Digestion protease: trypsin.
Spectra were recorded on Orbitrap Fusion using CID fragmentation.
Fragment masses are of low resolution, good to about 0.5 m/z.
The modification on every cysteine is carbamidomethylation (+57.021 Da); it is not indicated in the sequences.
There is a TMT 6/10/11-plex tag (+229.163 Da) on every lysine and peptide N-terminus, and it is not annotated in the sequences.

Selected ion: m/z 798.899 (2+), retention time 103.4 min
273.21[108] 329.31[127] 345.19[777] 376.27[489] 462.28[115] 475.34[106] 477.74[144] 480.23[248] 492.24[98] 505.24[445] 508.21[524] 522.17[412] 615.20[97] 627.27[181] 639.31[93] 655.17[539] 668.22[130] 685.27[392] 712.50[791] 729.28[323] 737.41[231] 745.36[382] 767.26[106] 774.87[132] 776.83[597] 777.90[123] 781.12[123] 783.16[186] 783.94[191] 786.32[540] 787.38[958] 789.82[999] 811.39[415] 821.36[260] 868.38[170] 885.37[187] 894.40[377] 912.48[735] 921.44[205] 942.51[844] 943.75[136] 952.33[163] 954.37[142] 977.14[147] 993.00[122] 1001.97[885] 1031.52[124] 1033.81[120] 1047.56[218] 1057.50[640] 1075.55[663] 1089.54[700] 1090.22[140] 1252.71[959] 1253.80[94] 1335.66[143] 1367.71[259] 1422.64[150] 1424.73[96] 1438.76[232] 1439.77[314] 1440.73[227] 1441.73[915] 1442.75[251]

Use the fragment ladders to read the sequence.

With a charge of 2+, the precursor at m/z 798.899 amounts to 1595.783 Da as a neutral molecule.

y series, reading in from the C-terminus, initial value water plus a proton (19.018):
y ion 522.17: +503.15 = a gap, not read here
y ion 685.27: +163.10 = Y
y ion 786.32: +101.05 = T
y ion 885.37: +99.05 = V
y ion 942.51: +57.14 = G
y ion 1089.54: +147.03 = F
y ion 1252.71: +163.17 = Y
Difference between MH+ and the last y ion: 344.08 = D with the terminal +229.16

Reading the b ions from the N-terminus, with a proton (1.007) as the start:
b1 345.19: +344.18 = D with the terminal +229.16
b2 508.21: +163.02 = Y
b4 712.50: +204.29 = a gap (could be F + G, or G + M(+15.99), in either order)
b5 811.39: +98.89 = V
b6 912.48: +101.09 = T
b7 1075.55: +163.07 = Y
b9 1335.66: +260.11 = a gap (could be E + M, or F + L/I, or L/I + M(+15.99), or P + Y, in either order)
b10 1422.64: +86.98 = S
Last b ion to whole peptide (MH+, less water): 156.14 = R

So far the sequence reads DYFGVTY{260.11}SR, with masses in place of the unread parts.

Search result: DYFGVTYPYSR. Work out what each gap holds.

260.11: PY, 260.116 by calculation
Calculated mass 1595.782 Da; observed 1595.783 Da.

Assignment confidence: very high, 99%
Assigned peaks: 789.82 (parent-H2O++), 1252.71 (y10), 942.51 (y8), 712.50 (b4), 345.19 (b1), 912.48 (b6), 1089.54 (y9), 1075.55 (b7), 1057.50 (b7-H2O), 786.32 (y6), 508.21 (b2), 505.24 (y4-NH3), 811.39 (b5), 522.17 (y4), 685.27 (y5), 480.23 (a2), 1047.56 (a7), 885.37 (y7), 627.27 (a3 or y10++), 868.38 (y7-NH3), 1422.64 (b10), 1335.66 (b9), 1253.80 (y10 iso1)